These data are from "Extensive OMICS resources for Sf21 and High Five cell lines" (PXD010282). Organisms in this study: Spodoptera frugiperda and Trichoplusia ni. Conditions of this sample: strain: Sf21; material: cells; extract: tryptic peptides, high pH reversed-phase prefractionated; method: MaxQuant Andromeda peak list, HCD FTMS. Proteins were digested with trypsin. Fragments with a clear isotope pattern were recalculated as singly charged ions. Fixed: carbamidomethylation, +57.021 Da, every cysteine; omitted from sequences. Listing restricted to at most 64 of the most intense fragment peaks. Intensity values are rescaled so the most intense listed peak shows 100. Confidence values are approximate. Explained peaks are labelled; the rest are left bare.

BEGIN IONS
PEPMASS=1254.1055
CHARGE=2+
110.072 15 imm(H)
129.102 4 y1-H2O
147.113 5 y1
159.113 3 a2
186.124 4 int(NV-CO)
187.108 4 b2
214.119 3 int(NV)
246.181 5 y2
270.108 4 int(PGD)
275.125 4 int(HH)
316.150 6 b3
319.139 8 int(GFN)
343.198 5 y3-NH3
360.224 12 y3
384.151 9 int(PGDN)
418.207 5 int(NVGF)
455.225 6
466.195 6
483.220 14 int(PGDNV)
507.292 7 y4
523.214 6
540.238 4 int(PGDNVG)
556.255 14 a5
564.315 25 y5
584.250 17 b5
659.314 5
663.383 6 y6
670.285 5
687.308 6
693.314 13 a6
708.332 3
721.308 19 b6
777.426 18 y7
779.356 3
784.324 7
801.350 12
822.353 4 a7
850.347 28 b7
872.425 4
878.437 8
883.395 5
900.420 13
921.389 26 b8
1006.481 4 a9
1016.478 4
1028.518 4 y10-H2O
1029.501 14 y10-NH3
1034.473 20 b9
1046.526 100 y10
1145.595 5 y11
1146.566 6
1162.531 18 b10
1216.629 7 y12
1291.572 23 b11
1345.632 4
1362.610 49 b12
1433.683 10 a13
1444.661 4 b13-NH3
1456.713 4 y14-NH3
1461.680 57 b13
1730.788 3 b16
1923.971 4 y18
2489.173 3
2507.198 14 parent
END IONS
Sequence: SVEMHHEALQEAVPGDNVGFNVK [near certain]
Molecular formula: C108H167N31O36S
Matched intensity: 86%
Bond coverage: 18 of 22
Precursor neutral mass: 2506.196 Da
Stretches of unproven order: S1-V2, M4-H5, P14-D16